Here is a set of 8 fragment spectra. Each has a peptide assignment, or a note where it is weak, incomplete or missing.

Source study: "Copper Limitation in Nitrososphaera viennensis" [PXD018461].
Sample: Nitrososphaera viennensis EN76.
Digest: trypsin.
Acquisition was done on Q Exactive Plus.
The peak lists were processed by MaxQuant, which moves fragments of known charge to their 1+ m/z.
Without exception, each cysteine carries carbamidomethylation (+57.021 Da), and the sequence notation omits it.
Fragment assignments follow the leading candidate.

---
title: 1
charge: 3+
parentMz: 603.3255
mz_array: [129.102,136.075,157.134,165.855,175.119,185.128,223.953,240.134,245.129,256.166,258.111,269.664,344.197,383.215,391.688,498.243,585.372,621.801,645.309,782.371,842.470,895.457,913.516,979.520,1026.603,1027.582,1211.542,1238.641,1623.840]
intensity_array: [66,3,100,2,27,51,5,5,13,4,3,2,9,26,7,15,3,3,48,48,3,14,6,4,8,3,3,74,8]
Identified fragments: 175.119 -> y1, 383.215 -> y3, 498.243 -> y4, 645.309 -> y5, 782.371 -> y6, 391.688 -> y6 2+, 895.457 -> y7, 1238.641 -> y10, 1623.840 -> y14, 185.128 -> b2, 256.166 -> b3, 913.516 -> b9, 1026.603 -> b10, 157.134 -> a2, 245.129 -> PF internal, 258.111 -> AGE internal, 344.197 -> PFV internal
Possible sequences:
- ALAGEKPFVIHFDAHR [almost certain, 99%]
Protein: Putative agmatinase (NVIE_016870, A0A060HS16) | Neutral mass: 1806.955 Da

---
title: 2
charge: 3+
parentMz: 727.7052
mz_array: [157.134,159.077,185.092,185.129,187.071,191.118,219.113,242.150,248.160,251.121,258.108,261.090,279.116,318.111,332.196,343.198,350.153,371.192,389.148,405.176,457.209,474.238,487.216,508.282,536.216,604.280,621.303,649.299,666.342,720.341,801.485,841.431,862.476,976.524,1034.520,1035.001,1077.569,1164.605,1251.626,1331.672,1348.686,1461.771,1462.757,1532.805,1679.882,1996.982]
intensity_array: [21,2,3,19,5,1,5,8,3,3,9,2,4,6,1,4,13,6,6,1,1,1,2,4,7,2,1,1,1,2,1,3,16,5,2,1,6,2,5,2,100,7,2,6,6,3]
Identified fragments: 248.160 -> y2, 508.282 -> y4, 862.476 -> y7, 976.524 -> y8, 1077.569 -> y9, 1164.605 -> y10, 1251.626 -> y11, 1348.686 -> y12, 1461.771 -> y13, 1532.805 -> y14, 1679.882 -> y15, 1996.982 -> y18, 1034.520 -> y19 2+, 185.129 -> b2, 242.150 -> b3, 371.192 -> b4, 649.299 -> b6, 720.341 -> b7, 1331.672 -> y12-NH3, 666.342 -> y12-NH3 2+, 157.134 -> a2, 343.198 -> a4, 621.303 -> a6, 159.077 -> GE-CO internal, 185.092 -> PS internal, 187.071 -> GE internal, 191.118 -> FA-CO internal, 219.113 -> FA internal, 251.121 -> MF-CO internal, 258.108 -> AGE internal, 261.090 -> EM internal, 279.116 -> MF internal, 318.111 -> GEM internal, 332.196 -> FAL internal, 350.153 -> MFA internal, 389.148 -> AGEM internal, 487.216 -> PSSTN internal
Possible sequences:
- IAGEMFALPSSTNPTRPYTK [almost certain, 99%]
Protein: Urease subunit alpha (ureC1, A0A060HK93) | Neutral mass: 2180.094 Da

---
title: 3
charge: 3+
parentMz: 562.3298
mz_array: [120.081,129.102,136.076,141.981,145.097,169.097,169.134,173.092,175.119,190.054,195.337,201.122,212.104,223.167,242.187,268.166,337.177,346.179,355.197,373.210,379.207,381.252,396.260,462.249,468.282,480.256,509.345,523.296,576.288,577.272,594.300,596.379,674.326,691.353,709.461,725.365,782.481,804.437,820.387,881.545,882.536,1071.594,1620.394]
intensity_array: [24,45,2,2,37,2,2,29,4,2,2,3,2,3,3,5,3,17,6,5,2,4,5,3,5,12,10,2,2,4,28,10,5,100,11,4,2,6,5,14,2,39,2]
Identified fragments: 175.119 -> y1, 379.207 -> y3, 480.256 -> y4, 594.300 -> y5, 691.353 -> y6, 346.179 -> y6 2+, 804.437 -> y7, 1071.594 -> y10, 173.092 -> b2, 373.210 -> b4, 782.481 -> b8, 881.545 -> b9, 462.249 -> y4-H2O, 576.288 -> y5-H2O, 577.272 -> y5-NH3, 674.326 -> y6-NH3, 337.177 -> y6-H2O 2+, 268.166 -> b3-H2O, 355.197 -> b4-H2O, 468.282 -> b5-H2O, 596.379 -> b6-H2O, 145.097 -> a2, 169.097 -> PA internal, 201.122 -> IS internal, 212.104 -> PN internal, 242.187 -> LK internal, 381.252 -> PAVL internal, 396.260 -> KPAV internal, 120.081 -> immonium F
Possible sequences:
- TAISLKPAVLPNTFGR [almost certain, 99%]
Protein: Small ribosomal subunit protein uS7 (rps7, A0A060HG35) | Neutral mass: 1683.968 Da

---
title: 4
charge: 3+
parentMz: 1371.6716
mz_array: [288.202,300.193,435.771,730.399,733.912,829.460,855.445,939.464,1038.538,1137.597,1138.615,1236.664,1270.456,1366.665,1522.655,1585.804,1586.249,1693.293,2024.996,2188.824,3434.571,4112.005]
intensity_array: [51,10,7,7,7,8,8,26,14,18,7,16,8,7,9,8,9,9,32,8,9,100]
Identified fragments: 288.202 -> y2, 939.464 -> y7, 1038.538 -> y8, 1137.597 -> y9, 1236.664 -> y10, 855.445 -> y14 2+, 2024.996 -> y17, 300.193 -> b3, 730.399 -> b7, 829.460 -> b8
Possible sequences:
- VISMGNKVDMDESDVLELLAEDEDTKVVVMYLEDIR [highly likely, 90%]
Protein: Acetyl-CoA synthetase (ADP-forming) (NVIE_024650, A0A060HJJ1) | Neutral mass: 4111.993 Da

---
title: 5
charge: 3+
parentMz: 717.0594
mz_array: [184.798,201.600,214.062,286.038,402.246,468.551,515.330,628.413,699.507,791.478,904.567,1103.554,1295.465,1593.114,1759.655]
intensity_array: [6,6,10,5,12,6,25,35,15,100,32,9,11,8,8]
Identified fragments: 402.246 -> y3, 515.330 -> y4, 628.413 -> y5, 791.478 -> y6, 904.567 -> y7
Possible sequences:
- ETPLVNGGYSNLLYLIQVR [highly likely, 90%]
Protein: Putative hydroxymethylglutaryl-CoA synthase (hcs, A0A060HLX3) | Neutral mass: 2148.156 Da

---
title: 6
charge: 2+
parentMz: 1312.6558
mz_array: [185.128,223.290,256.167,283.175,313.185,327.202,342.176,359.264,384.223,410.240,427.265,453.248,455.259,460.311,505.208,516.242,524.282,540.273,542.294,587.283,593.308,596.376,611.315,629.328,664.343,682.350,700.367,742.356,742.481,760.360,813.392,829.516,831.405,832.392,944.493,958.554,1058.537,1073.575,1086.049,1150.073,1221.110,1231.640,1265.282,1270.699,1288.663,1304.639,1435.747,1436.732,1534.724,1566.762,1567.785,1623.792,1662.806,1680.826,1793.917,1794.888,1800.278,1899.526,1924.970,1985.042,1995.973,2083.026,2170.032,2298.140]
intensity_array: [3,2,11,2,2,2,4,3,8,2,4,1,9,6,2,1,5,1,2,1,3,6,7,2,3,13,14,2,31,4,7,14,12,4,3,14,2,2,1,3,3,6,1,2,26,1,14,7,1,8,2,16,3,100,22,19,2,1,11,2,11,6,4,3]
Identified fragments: 359.264 -> y3, 460.311 -> y4, 742.481 -> y7, 829.516 -> y8, 958.554 -> y9, 1073.575 -> y10, 1231.640 -> y12, 1288.663 -> y13, 1435.747 -> y14, 1566.762 -> y15, 1623.792 -> y16, 1680.826 -> y17, 1793.917 -> y18, 1924.970 -> y19, 1995.973 -> y20, 2083.026 -> y21, 2170.032 -> y22, 2298.140 -> y24, 185.128 -> b2, 256.167 -> b3, 327.202 -> b4, 384.223 -> b5, 455.259 -> b6, 542.294 -> b7, 629.328 -> b8, 700.367 -> b9, 831.405 -> b10, 944.493 -> b11, 1058.537 -> b13, 1662.806 -> y17-H2O, 832.392 -> y17-NH3 2+, 524.282 -> b7-H2O, 611.315 -> b8-H2O, 682.350 -> b9-H2O, 813.392 -> b10-H2O, 427.265 -> a6, 283.175 -> PGK internal, 313.185 -> LAAG internal, 596.376 -> PGKTLV internal
Possible sequences:
- ALAAGASSAMIGGMFGGTDESPGKTLVK [almost certain, 99%]
Protein: Inosine-5'-monophosphate dehydrogenase (guaB, A0A060HU17) | Neutral mass: 2623.297 Da

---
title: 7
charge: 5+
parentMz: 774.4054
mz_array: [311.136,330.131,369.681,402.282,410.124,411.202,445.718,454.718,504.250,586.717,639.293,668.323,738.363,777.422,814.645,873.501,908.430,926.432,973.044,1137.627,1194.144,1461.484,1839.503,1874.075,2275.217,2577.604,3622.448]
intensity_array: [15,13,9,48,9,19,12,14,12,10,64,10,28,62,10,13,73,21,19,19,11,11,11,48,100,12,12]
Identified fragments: 402.282 -> y3, 777.422 -> y6, 873.501 -> y15 2+, 1874.075 -> y17, 973.044 -> y18 2+, 1137.627 -> y21 2+, 1194.144 -> y22 2+, 639.293 -> b6, 738.363 -> b7, 369.681 -> b7 2+, 926.432 -> b9, 411.202 -> b8-H2O 2+, 908.430 -> b9-H2O, 454.718 -> b9-H2O 2+, 504.250 -> b10-H2O 2+, 668.323 -> b13-H2O 2+, 330.131 -> AEE internal
Possible sequences:
- HGVVMDVTSVEQAQIAEEAGAVAVMVLDKLPYDVRK [highly likely, 90%]
Protein: Pyridoxal 5'-phosphate synthase subunit PdxS (pdxS, A0A060HUX4) | Neutral mass: 3866.991 Da

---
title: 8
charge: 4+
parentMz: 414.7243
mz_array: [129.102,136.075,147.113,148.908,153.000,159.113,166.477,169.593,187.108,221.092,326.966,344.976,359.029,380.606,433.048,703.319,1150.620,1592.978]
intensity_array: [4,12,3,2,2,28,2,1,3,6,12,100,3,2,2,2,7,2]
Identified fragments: 147.113 -> y1, 1150.620 -> y9, 187.108 -> b2, 129.102 -> y1-H2O, 159.113 -> a2, 136.075 -> immonium Y
Possible sequences:
- SVYGVPELHREEIK [about even, 60%]
Neutral mass: 1654.868 Da